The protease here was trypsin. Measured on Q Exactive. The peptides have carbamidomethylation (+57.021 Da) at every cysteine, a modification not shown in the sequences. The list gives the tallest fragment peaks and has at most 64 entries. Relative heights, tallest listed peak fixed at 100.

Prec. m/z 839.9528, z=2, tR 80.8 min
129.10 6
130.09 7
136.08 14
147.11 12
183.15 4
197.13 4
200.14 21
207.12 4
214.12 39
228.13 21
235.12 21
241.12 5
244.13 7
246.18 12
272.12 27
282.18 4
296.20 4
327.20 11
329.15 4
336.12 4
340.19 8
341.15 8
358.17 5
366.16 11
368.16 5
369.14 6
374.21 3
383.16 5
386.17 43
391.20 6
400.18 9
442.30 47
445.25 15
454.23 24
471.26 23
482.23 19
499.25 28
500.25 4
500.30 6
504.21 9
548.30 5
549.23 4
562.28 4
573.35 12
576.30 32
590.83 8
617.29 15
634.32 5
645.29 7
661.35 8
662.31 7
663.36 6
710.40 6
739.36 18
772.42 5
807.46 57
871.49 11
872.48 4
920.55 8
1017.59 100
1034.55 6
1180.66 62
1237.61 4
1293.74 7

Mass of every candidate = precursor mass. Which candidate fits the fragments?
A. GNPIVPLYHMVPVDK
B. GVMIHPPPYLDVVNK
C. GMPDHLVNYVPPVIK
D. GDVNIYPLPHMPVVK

GDVNIYPLPHMPVVK, labeled D.

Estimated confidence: 0.99
What each peak is: 129.10 (y1-H2O), 130.09 (y1-NH3), 136.08 (Imm-Y), 147.11 (y1), 197.13 (int(PV)), 200.14 (int(NI-CO)), 207.12 (int(PH-CO)), 214.12 (int(VN)), 228.13 (int(NI)), 235.12 (int(PH)), 244.13 (a3), 246.18 (y2), 272.12 (b3), 296.20 (int(PVV)), 327.20 (int(VNI)), 329.15 (int(DVN)), 358.17 (a4), 366.16 (int(PHM)), 368.16 (b4-H2O), 369.14 (b4-NH3), 374.21 (int(IYP)), 386.17 (b4), 391.20 (int(NIY)), 442.30 (y4), 471.26 (a5), 482.23 (b5-NH3), 499.25 (b5), 562.28 (int(PHMPV)), 573.35 (y5), 576.30 (int(PLPHM)), 590.83 (y10^2+), 634.32 (a6), 645.29 (b6-NH3), 661.35 (int(PHMPVV)), 662.31 (b6), 710.40 (y6), 807.46 (y7), 920.55 (y8), 1017.59 (y9), 1180.66 (y10), 1237.61 (b11), 1293.74 (y11)